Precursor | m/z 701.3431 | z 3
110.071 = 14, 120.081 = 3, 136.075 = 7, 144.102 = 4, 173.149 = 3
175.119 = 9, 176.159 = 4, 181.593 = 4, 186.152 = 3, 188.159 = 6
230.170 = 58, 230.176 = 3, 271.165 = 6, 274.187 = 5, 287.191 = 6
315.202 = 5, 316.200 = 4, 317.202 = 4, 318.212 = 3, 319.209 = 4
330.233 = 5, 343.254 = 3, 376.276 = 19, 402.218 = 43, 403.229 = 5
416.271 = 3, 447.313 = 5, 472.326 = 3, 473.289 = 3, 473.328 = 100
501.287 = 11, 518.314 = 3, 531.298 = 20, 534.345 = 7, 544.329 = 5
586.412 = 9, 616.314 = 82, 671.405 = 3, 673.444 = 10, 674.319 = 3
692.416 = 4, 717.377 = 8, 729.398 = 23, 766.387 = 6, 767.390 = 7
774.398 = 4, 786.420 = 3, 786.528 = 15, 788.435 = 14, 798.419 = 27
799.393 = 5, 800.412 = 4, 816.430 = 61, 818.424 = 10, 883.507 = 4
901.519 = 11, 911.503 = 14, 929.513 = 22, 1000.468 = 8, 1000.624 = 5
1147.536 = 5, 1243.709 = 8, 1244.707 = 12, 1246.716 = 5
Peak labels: 110.07 Imm-H, 120.08 Imm-F, 175.12 y1, 230.17 intact tag, 274.19 y2, 317.20 b1, 403.23 y3, 416.27 b2, 531.30 b3, 717.38 b4, 799.39 y7, 800.41 b5-18, 818.42 b5, 1000.47 y10, 1147.54 y11
Sequences that fit:
1. [TMT6plex]-SVDWTHFGGSPPSDEVR - high
PTMs: a TMT 6/10/11-plex tag on the N-terminus
Elemental formula: C90[13C]4H137N24[15N]O30
Theoretical neutral mass: 2101.0068 Da
Precursor mass error: +0.3 ppm
Share of listed intensity explained: 21%
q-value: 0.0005
Protein match: Tuberous sclerosis 1 (TSC1, A0A0B8RT18)
Organism: Sus scrofa
Precursor neutral mass: 2101.007 Da
Residues the ladder does not order: G8-S10, P11-D14

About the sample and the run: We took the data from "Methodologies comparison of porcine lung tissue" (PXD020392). Taxon: Sus scrofa domesticus. Proteolytic enzyme: trypsin. For these measurements the instrument was Orbitrap Fusion Lumos and fragmentation was done by HCD.